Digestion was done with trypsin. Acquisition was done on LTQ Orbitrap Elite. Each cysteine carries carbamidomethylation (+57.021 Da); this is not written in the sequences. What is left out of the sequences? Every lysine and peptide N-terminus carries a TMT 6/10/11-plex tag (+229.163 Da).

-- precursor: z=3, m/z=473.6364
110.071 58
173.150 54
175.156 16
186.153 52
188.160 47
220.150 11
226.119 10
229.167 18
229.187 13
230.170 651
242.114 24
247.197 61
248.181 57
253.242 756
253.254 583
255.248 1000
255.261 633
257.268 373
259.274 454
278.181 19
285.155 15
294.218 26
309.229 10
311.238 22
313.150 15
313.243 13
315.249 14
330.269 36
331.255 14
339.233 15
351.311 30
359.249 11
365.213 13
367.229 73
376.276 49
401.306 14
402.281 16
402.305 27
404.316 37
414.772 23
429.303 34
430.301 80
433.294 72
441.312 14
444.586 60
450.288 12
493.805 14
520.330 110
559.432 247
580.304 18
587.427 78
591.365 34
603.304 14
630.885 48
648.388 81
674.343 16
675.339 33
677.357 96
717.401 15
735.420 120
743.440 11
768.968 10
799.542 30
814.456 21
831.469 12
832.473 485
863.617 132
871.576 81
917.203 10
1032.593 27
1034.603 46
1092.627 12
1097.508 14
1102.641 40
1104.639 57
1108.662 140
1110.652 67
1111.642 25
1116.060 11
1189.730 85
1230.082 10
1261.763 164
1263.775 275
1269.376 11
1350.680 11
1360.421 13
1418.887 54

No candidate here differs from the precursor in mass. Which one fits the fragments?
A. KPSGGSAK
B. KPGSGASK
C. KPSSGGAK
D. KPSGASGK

It is D, KPSGASGK. b and y ions matched to peaks: 8 for A, 7 for B, 6 for C and 12 for D.

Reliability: 0.99
Peak annotations:
230.170 cleaved tag
294.218 b(1)(2+)
359.249 y(1)-NH3
376.276 y(1)
414.772 b(4)(2+)
433.294 y(2)
450.288 b(5)(2+)
493.805 b(6)(2+)
520.330 y(3)
559.432 a(1)
587.427 b(1)
591.365 y(4)
648.388 y(5)
735.420 y(6)
814.456 y(7)-H2O
832.473 y(7)
1418.887 p